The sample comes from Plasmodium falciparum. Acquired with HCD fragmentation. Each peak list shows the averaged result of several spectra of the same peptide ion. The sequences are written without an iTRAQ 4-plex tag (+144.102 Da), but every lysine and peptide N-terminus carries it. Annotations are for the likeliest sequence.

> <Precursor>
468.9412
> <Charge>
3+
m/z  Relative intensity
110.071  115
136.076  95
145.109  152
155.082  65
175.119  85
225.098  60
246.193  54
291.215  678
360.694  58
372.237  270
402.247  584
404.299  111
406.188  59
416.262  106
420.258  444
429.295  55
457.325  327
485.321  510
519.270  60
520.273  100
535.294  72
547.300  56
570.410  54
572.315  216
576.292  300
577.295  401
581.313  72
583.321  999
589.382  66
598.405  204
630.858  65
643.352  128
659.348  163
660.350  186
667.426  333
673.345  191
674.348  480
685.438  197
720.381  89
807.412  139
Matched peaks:
| m/z | ion |
|---|---|
| 291.22 | y1 +K |
| 420.26 | y2 +E |
| 583.32 | y3 +Y |
| 720.38 | y4 +H |
| 360.69 | y4^2 |
| 807.41 | y5 +S |
| 372.24 | b2 +LN |
| 485.32 | b3 +L |
| 598.41 | b4 +I |
| 685.44 | b5 +S |
| 402.25 | y2-H2O |
| 667.43 | b5-H2O |
| 457.33 | a3 |
| 570.41 | a4 |
| 225.10 | internal SH |
| 110.07 | immonium H |
| 136.08 | immonium Y |
| 145.11 | cleaved tag |
Peptide call: LNLISHYEK
Reliability: 99%
Modifications: only the fixed ones
Monoisotopic mass: 1403.8016 Da
Intensity explained: 63%